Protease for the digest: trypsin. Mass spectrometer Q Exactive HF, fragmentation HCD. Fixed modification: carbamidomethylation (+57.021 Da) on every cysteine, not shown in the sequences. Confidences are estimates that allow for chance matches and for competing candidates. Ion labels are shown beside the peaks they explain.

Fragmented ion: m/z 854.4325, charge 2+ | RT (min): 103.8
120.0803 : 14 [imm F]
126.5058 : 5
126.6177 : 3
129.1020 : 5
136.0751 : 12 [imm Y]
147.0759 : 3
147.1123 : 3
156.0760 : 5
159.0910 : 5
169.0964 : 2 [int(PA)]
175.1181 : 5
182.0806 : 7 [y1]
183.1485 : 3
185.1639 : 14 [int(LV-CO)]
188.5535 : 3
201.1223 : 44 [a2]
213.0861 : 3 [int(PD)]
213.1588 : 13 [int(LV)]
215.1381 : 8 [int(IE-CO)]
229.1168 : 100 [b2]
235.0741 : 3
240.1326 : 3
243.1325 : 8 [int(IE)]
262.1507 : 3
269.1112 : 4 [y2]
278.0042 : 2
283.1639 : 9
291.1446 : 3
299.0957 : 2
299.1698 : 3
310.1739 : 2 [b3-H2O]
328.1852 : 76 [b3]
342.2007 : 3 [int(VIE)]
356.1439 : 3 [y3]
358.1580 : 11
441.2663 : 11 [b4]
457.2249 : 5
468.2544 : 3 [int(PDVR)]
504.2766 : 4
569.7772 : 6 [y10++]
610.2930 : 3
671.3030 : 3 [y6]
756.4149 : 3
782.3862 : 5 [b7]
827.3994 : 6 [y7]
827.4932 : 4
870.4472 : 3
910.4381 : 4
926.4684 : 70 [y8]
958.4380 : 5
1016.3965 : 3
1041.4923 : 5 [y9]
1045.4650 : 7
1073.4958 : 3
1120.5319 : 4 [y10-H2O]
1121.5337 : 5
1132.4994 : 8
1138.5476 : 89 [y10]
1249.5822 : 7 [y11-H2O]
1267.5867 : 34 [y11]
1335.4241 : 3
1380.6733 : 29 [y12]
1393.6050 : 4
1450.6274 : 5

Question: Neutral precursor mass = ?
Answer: In daltons, 1706.850, from (m/z − 1.00728) × 2.

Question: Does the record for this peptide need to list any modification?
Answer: No, nothing to report.

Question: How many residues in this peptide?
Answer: 15 amino acid residues.

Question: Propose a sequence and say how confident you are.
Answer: DLVIEPDVRPAFSSY (prob. 0.99)